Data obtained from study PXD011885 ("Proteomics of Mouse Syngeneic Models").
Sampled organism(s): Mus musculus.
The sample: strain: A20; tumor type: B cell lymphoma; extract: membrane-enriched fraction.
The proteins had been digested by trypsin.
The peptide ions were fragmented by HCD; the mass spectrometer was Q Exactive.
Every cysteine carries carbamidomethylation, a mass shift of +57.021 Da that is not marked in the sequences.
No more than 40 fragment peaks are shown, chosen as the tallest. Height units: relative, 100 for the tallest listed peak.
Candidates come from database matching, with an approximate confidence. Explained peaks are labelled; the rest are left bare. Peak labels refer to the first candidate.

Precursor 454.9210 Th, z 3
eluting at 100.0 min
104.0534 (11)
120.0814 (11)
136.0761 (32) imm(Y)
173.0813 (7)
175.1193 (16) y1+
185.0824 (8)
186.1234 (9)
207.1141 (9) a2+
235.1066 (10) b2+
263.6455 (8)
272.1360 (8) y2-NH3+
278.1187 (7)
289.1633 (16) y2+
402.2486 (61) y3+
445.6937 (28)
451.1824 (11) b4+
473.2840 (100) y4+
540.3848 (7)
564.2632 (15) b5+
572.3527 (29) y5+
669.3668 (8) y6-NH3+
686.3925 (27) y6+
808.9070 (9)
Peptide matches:
- YATDLLNVALNR [near certain]
Mods: none; Molecular formula: C60H99N17O19; Error: +8.0 ppm; Intensity explained: 76%; Backbone bonds with an ion: 9 of 11; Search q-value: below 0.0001; Protein: 3-keto-steroid reductase/17-beta-hydroxysteroid dehydrogenase 7 (Hsd17b7, O88736); Position in protein: 198-209; Taxon: Mus musculus; Order not shown by the fragments: Y1-A2, T3-D4